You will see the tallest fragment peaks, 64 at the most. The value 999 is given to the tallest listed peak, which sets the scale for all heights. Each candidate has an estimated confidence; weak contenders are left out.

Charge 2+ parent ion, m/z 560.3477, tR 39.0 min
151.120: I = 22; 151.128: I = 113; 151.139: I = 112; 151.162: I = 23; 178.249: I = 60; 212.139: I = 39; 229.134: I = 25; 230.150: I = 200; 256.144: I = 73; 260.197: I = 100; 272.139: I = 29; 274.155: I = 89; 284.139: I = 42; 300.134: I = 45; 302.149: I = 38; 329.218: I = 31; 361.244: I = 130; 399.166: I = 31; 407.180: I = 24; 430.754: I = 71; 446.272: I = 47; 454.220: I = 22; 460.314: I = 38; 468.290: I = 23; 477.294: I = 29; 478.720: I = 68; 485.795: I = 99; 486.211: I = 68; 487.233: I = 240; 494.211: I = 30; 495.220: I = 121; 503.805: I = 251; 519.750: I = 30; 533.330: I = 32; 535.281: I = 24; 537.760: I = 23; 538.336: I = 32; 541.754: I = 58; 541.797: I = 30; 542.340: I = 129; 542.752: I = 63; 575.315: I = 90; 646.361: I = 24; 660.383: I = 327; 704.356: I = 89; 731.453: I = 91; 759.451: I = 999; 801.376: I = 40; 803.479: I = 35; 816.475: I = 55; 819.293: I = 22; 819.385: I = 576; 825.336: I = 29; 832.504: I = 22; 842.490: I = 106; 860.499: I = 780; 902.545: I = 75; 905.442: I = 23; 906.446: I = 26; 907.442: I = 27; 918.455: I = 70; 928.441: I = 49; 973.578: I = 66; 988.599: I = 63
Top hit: RVFTGVVTKL (prob. 90%)
Modified residues: none | Calculated mass: 1118.6812 Da | Backbone bonds with an ion: 4 of 9 | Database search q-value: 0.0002 | Observed mass: 1118.681 Da | Stretches of unproven order: R1-V6
Interpreted peaks:
b7: 759.451
b8: 860.499
b6: 660.383
internal-TK: 230.150
y3: 361.244
b8-H2O: 842.490
y2: 260.197
b9-H2O(2+): 485.795
a7: 731.453
b8(2+): 430.754
b9: 988.599
internal-TK-H2O: 212.139
y4: 460.314
internal-VTK: 329.218
a8: 832.504

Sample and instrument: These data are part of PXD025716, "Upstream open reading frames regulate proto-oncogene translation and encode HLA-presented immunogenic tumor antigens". Sample source (organism): Homo sapiens. Recorded for this sample: material: CD34-enriched hematopoietic progenitor cells from mobilized blood; clinical group: benign (no hematological malignancy); extract: HLA class I peptides (W6/32 immunoaffinity); method: nano-LC-MS/MS, Orbitrap Fusion Lumos, CID, positive. The experiment did not involve protease digestion of the sample. The method of fragmentation was CID.